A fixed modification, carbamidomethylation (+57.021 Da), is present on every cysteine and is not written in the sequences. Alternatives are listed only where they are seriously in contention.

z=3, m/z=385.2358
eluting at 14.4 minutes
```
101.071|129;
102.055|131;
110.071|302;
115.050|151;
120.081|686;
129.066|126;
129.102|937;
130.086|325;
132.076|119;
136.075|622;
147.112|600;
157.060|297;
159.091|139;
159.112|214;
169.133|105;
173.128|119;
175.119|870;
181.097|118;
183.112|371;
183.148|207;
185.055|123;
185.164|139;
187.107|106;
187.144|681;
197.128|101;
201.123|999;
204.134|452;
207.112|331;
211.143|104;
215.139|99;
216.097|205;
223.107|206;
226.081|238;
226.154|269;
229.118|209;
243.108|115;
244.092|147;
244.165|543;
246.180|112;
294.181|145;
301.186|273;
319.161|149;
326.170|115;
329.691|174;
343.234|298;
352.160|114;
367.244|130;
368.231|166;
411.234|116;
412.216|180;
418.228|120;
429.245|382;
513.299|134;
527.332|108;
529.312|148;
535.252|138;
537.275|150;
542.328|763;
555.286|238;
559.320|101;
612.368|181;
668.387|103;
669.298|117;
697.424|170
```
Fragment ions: {"101.071": "imm Q", "129.102": "y1-H2O", "130.086": "y1-NH3", "147.112": "y1", "226.154": "b2", "244.165": "y2", "301.186": "y3", "411.234": "y4-H2O", "412.216": "y4-NH3", "429.245": "y4", "513.299": "b5", "542.328": "y5", "612.368": "b6"}
Match: KPTVSVIQGPK, 99%
PTMs: none; Monoisotopic mass: 1152.6867 Da; Error: -0.9 ppm; Intensity explained: 29%; Bonds covered: 7 of 10; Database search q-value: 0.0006

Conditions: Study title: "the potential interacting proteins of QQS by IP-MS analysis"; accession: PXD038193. Organism(s): Arabidopsis thaliana. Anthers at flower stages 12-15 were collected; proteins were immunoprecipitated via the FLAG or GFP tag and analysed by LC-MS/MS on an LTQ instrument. The sample: material: anthers; time: flower stage 12-15; genotype: wild type; extract: anti-FLAG immunoprecipitation. Digestion protease: trypsin. Acquired on LTQ with HCD.